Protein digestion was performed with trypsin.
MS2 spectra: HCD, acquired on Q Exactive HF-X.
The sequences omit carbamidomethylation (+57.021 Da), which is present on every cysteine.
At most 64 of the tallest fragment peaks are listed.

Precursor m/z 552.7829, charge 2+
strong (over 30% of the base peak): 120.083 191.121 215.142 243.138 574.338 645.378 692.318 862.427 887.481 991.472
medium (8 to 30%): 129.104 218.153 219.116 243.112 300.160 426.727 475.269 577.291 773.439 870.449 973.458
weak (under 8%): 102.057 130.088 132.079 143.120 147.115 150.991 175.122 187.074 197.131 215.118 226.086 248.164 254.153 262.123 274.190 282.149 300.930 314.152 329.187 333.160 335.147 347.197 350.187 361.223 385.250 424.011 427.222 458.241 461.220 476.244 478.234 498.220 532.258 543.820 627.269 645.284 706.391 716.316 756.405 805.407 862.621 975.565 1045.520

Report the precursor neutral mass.
Neutral mass: 1103.551 Da; formula: (m/z − 1.00728) × 2.

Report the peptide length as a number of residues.
The peptide has 10 residues.

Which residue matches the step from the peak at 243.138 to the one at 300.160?
Between the peaks lies a gap of 57.022, matching glycine (G), for which the residue mass is 57.021.

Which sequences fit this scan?
IEGIDTEEAK, probability 0.99

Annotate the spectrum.
102.057,immonium E
129.104,y_1-H2O
130.088,y_1-NH3
147.115,y_1
187.074,internal-EG
215.142,a_2
218.153,y_2
243.138,b_2
282.149,b_3-H2O
300.160,b_3
329.187,y_3-H2O
347.197,y_3
476.244,y_4
577.291,y_5
692.318,y_6
805.407,y_7
862.427,y_8
973.458,y_9-H2O
991.472,y_9

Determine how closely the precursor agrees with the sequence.
The error is +15.0 ppm relative to the theoretical m/z of 552.7746.

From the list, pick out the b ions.
b2 and b3.